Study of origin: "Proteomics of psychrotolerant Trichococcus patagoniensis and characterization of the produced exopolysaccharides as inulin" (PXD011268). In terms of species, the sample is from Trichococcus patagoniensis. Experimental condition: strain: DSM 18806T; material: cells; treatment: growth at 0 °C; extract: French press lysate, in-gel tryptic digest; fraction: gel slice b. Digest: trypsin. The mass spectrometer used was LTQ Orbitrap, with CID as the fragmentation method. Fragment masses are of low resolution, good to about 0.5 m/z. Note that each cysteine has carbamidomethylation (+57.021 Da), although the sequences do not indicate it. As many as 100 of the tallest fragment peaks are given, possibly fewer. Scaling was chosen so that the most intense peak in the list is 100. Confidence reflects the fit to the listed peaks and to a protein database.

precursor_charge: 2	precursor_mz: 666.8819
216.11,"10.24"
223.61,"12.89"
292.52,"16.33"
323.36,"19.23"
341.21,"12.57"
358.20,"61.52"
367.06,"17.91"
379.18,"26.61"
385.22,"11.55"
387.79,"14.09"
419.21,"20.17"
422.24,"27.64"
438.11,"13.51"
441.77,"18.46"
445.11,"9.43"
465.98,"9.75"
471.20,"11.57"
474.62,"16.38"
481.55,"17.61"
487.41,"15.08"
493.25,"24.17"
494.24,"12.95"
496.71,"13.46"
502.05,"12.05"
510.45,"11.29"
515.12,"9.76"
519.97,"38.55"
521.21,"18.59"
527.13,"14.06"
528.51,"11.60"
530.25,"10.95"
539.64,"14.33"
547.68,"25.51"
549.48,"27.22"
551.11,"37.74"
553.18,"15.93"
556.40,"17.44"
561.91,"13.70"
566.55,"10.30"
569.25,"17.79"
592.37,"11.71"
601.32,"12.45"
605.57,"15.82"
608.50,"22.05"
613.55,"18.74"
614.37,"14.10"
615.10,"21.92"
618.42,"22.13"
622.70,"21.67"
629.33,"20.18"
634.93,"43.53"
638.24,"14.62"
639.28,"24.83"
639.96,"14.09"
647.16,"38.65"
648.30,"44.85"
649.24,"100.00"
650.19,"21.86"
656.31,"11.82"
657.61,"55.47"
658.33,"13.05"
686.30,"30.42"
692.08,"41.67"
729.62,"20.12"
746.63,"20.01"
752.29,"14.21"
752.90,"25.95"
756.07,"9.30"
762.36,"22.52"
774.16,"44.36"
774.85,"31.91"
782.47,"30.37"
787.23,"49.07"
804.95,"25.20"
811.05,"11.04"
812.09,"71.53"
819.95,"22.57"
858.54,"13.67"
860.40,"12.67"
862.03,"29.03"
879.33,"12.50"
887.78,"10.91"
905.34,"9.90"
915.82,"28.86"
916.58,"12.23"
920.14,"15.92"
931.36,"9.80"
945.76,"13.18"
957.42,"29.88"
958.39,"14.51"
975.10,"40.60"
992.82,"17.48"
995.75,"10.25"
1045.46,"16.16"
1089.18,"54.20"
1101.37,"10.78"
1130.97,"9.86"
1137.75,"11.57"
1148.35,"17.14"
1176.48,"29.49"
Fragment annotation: y3 358.20, y4 471.20, y6 615.10, b6 647.16, p-18^2 657.61, y7 686.30, b8-18 787.23, b10 975.10, b11 1089.18, y11 1148.35
Candidate: LAVYTVASGLNPK
Confidence in the match: 98%
Formula: C61H101N15O18
Explained intensity: 17%
Protein: Malate dehydrogenase (Oxaloacetate-decarboxylating) (C8U37_1296, A0A2T5I980)
Organism: Trichococcus patagoniensis
Observed mass: 1331.749 Da
Residues whose order the peaks leave open: L1-A2, V3-V6, S8-G9, P12-K13